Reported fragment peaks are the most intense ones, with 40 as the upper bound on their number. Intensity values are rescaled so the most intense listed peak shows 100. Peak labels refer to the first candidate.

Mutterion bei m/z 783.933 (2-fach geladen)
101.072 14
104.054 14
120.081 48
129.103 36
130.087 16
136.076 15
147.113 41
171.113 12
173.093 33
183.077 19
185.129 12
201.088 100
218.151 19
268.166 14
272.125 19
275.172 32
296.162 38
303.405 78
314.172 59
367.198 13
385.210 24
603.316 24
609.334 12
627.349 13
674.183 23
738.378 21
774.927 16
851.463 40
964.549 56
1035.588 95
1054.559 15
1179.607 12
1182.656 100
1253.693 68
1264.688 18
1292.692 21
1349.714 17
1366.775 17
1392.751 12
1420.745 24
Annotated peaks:
ion	m/z
y1 +K	147.113
y2 +A	218.151
y3 +G	275.172
y7	738.378
y8 +L	851.463
y9 +I	964.549
y10 +A	1035.588
y11 +F	1182.656
y12 +A	1253.693
y12 2+	627.349
y13 +L	1366.775
b2 +EA	201.088
b3 +L	314.172
b4 +A	385.210
b6 +FA	603.316
b11	1179.607
b12 +L	1292.692
b13 +G	1349.714
b14 +A	1420.745
y1-H2O	129.103
y1-NH3	130.087
b2-H2O	183.077
b3-H2O	296.162
b4-H2O	367.198
a2	173.093
a14	1392.751
prec-H2O 2+	774.927
internal LG	171.113
internal AL	185.129
Imm-Q	101.072
Imm-F	120.081
Leading candidate: EALAFAILEQALGAK plus a sodium ion in place of a proton (+21.982 Da), site not determined (90%)
Measured neutral mass: 1565.851 Da

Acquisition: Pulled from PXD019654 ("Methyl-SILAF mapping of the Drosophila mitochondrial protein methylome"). Organism of origin: Drosophila melanogaster. Cleaved with trypsin. Fragmentation type: HCD.